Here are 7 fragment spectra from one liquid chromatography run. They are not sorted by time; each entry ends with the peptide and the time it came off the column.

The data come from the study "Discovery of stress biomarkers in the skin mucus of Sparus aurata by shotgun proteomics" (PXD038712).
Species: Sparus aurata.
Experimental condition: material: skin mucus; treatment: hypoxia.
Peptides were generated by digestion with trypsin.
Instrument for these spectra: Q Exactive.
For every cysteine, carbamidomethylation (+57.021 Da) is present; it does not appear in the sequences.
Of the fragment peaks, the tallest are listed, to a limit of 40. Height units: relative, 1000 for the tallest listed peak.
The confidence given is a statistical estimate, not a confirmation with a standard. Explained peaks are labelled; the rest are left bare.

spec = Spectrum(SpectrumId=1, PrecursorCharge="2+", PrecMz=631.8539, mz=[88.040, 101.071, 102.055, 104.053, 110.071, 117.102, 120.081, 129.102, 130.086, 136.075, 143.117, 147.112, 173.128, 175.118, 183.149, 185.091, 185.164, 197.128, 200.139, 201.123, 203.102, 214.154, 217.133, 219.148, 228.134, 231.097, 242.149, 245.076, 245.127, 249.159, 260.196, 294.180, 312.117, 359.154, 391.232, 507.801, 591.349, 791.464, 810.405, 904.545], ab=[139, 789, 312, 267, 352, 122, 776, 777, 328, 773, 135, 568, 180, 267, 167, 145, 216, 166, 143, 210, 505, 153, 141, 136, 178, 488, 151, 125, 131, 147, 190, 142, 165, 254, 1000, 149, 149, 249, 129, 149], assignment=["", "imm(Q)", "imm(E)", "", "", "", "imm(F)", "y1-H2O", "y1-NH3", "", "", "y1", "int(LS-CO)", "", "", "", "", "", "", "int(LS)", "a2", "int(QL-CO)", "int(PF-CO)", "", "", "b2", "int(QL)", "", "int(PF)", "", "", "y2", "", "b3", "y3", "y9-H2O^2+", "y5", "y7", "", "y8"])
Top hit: TEQLSISIPFK (0.99)
Recorded at 111.3 min

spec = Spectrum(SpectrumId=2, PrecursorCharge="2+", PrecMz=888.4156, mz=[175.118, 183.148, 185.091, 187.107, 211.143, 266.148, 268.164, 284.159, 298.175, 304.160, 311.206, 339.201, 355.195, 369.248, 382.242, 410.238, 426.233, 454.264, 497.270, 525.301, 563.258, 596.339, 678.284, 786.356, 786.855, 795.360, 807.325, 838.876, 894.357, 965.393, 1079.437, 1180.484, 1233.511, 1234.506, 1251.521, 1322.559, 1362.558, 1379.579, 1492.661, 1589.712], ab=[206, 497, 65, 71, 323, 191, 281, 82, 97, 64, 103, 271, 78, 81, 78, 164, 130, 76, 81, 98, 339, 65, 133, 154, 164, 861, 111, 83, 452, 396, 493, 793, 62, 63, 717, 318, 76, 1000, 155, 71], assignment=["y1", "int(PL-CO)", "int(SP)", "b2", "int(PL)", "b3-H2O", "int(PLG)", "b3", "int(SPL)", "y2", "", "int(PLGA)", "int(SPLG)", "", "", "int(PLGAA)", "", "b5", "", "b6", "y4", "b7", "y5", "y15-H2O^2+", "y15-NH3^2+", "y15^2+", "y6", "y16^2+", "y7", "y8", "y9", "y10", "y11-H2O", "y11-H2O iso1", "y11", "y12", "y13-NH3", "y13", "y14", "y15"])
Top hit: VSPLGAATNASEDQMER (0.99)
Recorded at 64.8 min

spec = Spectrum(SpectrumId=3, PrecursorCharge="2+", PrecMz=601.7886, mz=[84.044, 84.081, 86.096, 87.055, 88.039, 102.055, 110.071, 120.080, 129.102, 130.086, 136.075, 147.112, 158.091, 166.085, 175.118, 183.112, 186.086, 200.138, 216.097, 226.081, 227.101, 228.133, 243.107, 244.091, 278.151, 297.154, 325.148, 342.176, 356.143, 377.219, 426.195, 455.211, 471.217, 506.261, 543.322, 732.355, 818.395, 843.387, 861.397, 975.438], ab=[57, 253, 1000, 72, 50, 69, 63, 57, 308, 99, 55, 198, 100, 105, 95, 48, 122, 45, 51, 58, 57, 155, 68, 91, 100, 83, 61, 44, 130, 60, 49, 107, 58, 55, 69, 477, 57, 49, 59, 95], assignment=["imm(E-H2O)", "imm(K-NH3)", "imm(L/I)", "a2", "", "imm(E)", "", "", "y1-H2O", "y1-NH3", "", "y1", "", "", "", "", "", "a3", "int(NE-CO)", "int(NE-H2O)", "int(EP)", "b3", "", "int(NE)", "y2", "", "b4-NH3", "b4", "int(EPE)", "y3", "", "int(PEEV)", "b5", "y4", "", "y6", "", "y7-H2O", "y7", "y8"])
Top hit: GGLNEPEEVMK (0.99)
Recorded at 46.6 min

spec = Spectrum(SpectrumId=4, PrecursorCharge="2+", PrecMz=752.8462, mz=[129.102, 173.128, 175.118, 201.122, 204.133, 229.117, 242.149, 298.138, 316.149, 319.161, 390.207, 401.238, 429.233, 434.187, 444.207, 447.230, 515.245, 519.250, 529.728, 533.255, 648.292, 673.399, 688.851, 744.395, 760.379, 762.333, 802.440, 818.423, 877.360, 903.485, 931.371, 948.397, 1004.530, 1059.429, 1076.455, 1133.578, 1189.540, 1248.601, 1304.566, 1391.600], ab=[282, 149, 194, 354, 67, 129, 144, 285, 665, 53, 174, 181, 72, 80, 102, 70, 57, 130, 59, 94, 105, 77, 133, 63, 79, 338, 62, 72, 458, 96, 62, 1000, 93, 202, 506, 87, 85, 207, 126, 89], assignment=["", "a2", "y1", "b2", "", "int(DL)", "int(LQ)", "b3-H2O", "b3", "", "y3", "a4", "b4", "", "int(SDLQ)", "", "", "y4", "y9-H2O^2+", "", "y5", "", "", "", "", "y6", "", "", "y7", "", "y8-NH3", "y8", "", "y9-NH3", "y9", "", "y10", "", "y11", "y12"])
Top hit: ISDLQADNEESQR (0.99)
Recorded at 26.5 min

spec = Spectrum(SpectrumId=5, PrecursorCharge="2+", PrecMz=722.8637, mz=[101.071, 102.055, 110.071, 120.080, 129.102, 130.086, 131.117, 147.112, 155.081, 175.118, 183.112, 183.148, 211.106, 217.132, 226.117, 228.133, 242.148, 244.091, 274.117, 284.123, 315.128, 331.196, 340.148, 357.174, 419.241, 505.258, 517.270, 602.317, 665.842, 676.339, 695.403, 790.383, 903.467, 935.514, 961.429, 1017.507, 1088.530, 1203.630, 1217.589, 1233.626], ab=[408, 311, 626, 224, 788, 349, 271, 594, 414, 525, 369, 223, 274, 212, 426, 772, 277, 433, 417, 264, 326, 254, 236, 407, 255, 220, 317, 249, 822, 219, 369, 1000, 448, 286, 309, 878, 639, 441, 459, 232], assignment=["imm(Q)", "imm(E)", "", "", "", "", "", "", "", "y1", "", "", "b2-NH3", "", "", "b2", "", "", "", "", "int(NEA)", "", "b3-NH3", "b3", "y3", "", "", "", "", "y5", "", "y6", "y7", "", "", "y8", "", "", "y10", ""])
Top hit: LNEANLNQELMR (0.99)
Recorded at 72.5 min

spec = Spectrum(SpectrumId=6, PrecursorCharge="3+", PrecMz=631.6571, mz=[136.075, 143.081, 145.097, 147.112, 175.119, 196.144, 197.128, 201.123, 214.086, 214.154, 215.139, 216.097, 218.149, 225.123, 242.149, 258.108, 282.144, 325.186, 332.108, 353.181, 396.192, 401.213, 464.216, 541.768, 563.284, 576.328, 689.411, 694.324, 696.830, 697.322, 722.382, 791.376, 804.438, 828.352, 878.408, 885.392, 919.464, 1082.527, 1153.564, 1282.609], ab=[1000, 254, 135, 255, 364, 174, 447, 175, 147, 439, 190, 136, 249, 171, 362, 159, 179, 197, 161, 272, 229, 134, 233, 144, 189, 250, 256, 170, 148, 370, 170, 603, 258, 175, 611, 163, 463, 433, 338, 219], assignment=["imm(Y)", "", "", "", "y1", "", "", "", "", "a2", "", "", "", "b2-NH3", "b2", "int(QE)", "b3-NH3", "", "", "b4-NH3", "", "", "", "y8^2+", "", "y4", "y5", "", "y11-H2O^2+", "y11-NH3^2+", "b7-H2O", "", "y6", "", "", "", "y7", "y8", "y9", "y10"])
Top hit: QIGALQEAYDDLCIKR (0.99)
Recorded at 108.0 min

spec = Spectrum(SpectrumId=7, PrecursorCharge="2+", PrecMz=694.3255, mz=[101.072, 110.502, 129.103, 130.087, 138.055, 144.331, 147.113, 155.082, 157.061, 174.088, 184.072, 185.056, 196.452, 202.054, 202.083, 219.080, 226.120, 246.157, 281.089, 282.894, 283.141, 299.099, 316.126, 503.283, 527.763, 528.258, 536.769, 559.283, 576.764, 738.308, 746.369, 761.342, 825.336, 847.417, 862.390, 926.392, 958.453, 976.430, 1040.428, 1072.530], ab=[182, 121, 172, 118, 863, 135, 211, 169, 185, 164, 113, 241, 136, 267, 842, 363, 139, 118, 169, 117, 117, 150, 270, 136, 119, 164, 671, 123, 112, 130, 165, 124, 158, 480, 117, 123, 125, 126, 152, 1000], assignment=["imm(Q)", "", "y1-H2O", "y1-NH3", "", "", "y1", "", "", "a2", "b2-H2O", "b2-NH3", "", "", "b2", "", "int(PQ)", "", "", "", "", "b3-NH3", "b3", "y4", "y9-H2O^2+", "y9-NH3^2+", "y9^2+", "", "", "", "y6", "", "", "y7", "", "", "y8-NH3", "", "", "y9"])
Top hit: NSNPQTNENLEK (0.99)
Recorded at 19.5 min